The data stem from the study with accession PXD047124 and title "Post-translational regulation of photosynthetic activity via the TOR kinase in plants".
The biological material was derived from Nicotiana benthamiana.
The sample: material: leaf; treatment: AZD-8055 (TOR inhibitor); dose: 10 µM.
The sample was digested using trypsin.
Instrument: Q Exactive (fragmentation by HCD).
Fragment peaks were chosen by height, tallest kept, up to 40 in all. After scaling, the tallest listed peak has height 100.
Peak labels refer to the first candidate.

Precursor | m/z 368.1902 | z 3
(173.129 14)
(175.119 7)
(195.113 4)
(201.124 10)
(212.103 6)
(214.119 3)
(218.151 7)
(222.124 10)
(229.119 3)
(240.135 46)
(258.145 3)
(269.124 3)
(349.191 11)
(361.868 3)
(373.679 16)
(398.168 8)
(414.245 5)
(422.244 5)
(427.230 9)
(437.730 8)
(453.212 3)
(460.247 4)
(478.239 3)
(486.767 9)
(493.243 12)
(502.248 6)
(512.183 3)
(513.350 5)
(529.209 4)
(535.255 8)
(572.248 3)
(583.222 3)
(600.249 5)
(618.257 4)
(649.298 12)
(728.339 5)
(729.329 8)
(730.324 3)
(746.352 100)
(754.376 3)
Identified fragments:
ion	m/z
y2	218.15
y3	349.19
y4	478.24
y5	535.26
y6	649.30
y7	746.35
y7(2+)	373.68
y8(2+)	437.73
y9(2+)	502.25
b2	229.12
b7	754.38
y7-18	728.34
y7-17	729.33
y9-18(2+)	493.24
a2	201.12
internal PN	212.10
internal EK-18	240.14
internal EK	258.15
internal PNG	269.12
internal PNGE	398.17
internal PNGEM	529.21
internal PNGEMA	600.25
Putative peptide: VEKPNGEMAK [0.99]
Elemental formula: C46H79N13O16S
Monoisotopic mass: 1101.5488 Da
Error: -0.1 ppm
Matched intensity: 75%
Bond coverage: 8 of 9
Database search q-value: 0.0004